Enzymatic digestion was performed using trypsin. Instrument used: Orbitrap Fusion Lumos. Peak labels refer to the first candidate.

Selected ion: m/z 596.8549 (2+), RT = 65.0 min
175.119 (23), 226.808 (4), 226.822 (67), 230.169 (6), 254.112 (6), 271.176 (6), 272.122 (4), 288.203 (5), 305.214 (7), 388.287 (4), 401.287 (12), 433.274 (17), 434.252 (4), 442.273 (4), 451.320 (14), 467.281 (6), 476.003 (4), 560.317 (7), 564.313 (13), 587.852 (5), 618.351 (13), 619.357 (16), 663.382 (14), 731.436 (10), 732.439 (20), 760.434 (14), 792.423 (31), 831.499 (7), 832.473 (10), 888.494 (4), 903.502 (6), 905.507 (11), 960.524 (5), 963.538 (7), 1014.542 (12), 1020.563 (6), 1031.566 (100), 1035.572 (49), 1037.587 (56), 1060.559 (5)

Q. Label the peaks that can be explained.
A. [(175.119, "y1"), (271.176, "y2-NH3"), (288.203, "y2"), (305.214, "whole tag"), (401.287, "y3"), (433.274, "b1"), (564.313, "b2"), (587.852, "p-H2O²⁺"), (663.382, "b3"), (760.434, "y6"), (792.423, "b4"), (905.507, "b5")]

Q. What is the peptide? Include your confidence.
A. [TMTpro]-QMVEILR
Match probability: 99%

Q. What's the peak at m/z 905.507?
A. At m/z 905.507: b5, corresponding to the first 5 residues (QMVEI), charge 1+.

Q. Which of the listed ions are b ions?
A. b1, b2, b3, b4 and b5.

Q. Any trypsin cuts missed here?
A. Missed sites: 0.